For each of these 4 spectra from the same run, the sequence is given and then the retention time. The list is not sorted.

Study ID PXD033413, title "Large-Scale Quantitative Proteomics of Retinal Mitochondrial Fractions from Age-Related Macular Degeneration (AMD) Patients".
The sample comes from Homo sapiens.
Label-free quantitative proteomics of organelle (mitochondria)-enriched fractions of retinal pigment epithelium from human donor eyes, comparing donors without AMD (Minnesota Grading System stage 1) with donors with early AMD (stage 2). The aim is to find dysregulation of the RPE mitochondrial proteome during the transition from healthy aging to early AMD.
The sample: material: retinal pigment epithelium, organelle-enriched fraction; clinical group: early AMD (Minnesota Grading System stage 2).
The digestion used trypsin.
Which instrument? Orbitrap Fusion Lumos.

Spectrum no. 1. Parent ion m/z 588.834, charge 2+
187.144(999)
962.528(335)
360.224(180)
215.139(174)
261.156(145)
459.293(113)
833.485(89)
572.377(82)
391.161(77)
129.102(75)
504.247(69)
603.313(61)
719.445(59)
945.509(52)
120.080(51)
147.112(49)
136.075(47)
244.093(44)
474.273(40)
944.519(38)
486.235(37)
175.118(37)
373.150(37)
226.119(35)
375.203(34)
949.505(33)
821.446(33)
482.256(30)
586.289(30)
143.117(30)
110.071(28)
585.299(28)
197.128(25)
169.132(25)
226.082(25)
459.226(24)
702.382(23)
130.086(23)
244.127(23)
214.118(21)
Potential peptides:
1. TIENFLVVNK (high, 99%)
Peak labels: immonium F 120.080, y_1-18 129.102, y_1-17 130.086, y_1 147.112, a_2 187.144, b_2-18 197.128, VN internal 214.118, b_2 215.139, EN-18 internal 226.082, EN internal 244.093, y_2-17 244.127, y_2 261.156, y_3 360.224, ENF-18 internal 373.150, NFL internal 375.203, ENF internal 391.161, y_4 459.293, NFLV internal 474.273, IENF internal 504.247, y_5 572.377, y_6 719.445, y_7 833.485, y_8-18 944.519, y_8-17 945.509, y_8 962.528
Elution time: 77.5 minutes

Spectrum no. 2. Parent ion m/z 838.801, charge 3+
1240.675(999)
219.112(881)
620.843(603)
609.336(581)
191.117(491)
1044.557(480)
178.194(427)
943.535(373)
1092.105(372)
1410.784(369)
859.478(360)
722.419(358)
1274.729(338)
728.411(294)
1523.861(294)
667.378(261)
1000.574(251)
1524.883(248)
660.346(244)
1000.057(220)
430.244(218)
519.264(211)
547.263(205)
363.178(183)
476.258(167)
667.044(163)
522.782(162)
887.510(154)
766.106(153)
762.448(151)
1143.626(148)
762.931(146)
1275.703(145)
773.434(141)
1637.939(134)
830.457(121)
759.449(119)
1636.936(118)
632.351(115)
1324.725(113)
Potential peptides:
1. FALPSPQHILGLPVGQHIYLSAR (high, 99%)
Peak labels: a_2 191.117, b_2 219.112, PQH internal 363.178, y_7^2+ 430.244, PQHI internal 476.258, PVGQH internal 519.264, y_9^2+ 522.782, PSPQH internal 547.263, y_5 609.336, y_11^2+ 620.843, PVGQHI internal 632.351, PSPQHI internal 660.346, y_6 722.419, y_20^3+ 728.411, y_21^3+ 766.106, y_7 859.478, y_16^2+ 887.510, y_18^2+ 1000.057, y_9 1044.557, y_20^2+ 1092.105, y_10 1143.626, y_11 1240.675, b_12 1274.729, y_13 1410.784, y_14 1523.861
Elution time: 122.3 minutes

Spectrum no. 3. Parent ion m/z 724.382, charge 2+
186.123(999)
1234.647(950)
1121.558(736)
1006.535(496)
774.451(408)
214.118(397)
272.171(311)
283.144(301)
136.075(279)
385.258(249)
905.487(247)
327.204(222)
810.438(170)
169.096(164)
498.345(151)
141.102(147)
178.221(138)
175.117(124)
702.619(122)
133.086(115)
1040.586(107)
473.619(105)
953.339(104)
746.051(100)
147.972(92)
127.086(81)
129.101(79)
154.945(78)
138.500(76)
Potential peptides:
1. NVLDTMFELLPR (high, 99%)
Peak labels: y_1 175.117, a_2 186.123, b_2 214.118, y_2 272.171, b_3 327.204, y_3 385.258, y_4 498.345, y_6 774.451, y_7 905.487, y_8 1006.535, y_9 1121.558, y_10 1234.647
Elution time: 143.0 minutes

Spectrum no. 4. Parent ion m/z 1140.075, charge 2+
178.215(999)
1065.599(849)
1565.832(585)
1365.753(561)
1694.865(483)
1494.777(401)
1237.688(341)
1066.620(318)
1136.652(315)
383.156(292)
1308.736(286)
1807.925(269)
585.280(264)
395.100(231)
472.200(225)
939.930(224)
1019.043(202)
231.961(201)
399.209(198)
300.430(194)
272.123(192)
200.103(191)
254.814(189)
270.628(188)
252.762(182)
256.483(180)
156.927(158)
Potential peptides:
1. EAAEAIEAEGATAPLTELLHSR (high, 99%)
Peak labels: b_3 272.123, b_4-18 383.156, y_3 399.209, b_5 472.200, b_6 585.280, y_9 1065.599, y_10 1136.652, y_11 1237.688, y_12 1308.736, y_13 1365.753, y_14 1494.777, y_15 1565.832, y_16 1694.865, y_17 1807.925
Elution time: 110.9 minutes